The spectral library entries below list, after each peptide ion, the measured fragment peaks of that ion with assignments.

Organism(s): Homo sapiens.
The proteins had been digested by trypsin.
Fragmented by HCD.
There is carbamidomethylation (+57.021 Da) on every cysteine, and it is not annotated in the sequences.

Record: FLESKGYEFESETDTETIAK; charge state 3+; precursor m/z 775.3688
102.056	250	immonium E
120.081	999	immonium F
129.103	211	y1-H2O+
130.086	114	y1-NH3+
136.076	231	immonium Y
143.118	54	?
147.113	220	y1+
171.113	49	?
173.128	52	?
189.087	90	internal ES-CO
199.071	44	internal ES-H2O
201.124	97	y2-NH3+
212.140	122	?
217.083	199	internal ES
218.150	156	y2+
227.103	54	?
233.165	536	a2+
240.134	132	?
245.076	56	?
261.090	45	?
261.160	242	b2+
277.118	91	internal EF
318.129	47	internal SET
331.232	46	y3+
358.160	99	?
432.280	143	y4+
477.729	112	b8++
529.754	51	?
537.267	161	?
538.757	115	y10-H2O++
540.750	44	?
551.263	54	b9++
561.322	46	y5+
643.284	47	?
662.379	212	y6+
694.309	104	?
759.900	44	?
760.906	44	?
766.395	102	?
777.399	323	y7+
839.423	107	?
841.363	133	?
878.444	449	y8+
911.394	45	?
954.459	453	b8+
956.447	99	?
969.423	144	?
970.404	105	?
989.465	49	y9-H2O+
1007.499	174	y9+
1008.481	115	?
1023.456	133	y18-H2O++
1032.463	112	y18++
1032.977	178	?
1039.427	48	?
1076.504	96	y10-H2O+
1080.497	107	b19-H2O++
1094.511	318	y10+
1101.512	158	b9+
1102.521	164	b9+ iso1
1161.576	114	?
1162.575	159	?
1223.539	46	?
1230.554	152	b10+
Confidence in the match: high, 99%

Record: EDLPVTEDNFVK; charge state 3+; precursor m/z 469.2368
102.056	608	a1+
104.054	195	?
110.072	142	?
116.071	373	?
119.050	139	?
120.081	547	immonium F
128.071	160	?
129.103	612	y1-H2O+
130.051	131	?
130.087	467	y1-NH3+
136.077	475	?
147.113	999	y1+
169.134	605	?
173.129	435	internal VT-CO
181.061	86	?
183.150	77	?
185.056	181	?
185.165	175	?
187.108	80	?
197.130	291	y3++
199.072	184	?
201.124	373	internal VT
203.103	209	internal TE-CO
213.088	75	internal TE-H2O
215.139	189	?
227.067	182	b2-H2O+
230.078	150	internal DN
231.062	87	?
231.098	142	internal TE
245.078	519	b2+
246.182	380	y2+
247.076	74	?
254.643	227	?
260.198	167	?
280.167	290	internal PVT-H2O
298.176	134	internal PVT
312.157	162	?
326.174	166	internal DLP
333.130	574	?
340.151	175	b3-H2O+
341.111	171	?
351.141	440	?
354.167	345	?
358.162	377	b3+
377.147	241	internal DNF
387.182	136	?
393.251	221	y3+
427.219	75	a4+
437.203	80	b4-H2O+
441.199	81	?
449.251	133	?
455.214	280	b4+
481.251	358	?
488.178	78	?
507.292	230	y4+
515.768	438	y9-H2O++
554.276	71	?
607.234	74	?
622.322	807	y5+
733.347	140	y6-H2O+
751.365	695	y6+
760.404	83	?
804.437	72	?
852.415	597	y7+
Confidence in the match: high, 99%

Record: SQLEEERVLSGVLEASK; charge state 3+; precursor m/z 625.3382
101.072	109	immonium Q
102.056	292	immonium E
104.054	135	?
105.067	293	?
112.077	78	?
120.082	637	?
129.103	512	y1-H2O+
130.050	79	?
130.066	65	?
130.087	305	y1-NH3+
133.044	128	?
136.076	382	?
143.118	106	?
147.114	541	y1+
159.077	116	?
159.092	105	?
166.054	112	?
171.077	73	?
173.129	176	?
181.062	238	?
183.114	67	?
185.166	209	?
187.072	131	?
187.146	130	?
189.088	69	?
197.129	72	?
198.088	79	b2-H2O+
199.072	120	b2-NH3+
199.108	78	?
199.181	138	?
201.088	78	?
201.124	210	?
213.087	98	?
215.140	154	?
216.099	730	b2+
227.105	115	?
229.119	70	?
234.145	140	y2+
235.146	82	?
243.135	167	?
260.198	87	?
261.157	75	?
280.112	219	?
305.182	96	y3+
329.183	70	b3+
373.211	351	?
434.225	77	y4+
547.306	75	y5+
579.305	88	?
603.914	65	?
604.250	110	?
616.282	70	?
644.365	80	y12++
708.895	213	y13++
729.379	71	?
757.367	72	?
773.415	403	y14++
784.366	97	?
790.441	138	y8+
809.389	131	?
829.955	999	y15++
843.408	71	?
885.476	142	y16-NH3++
885.960	85	?
Confidence in the match: high, 99%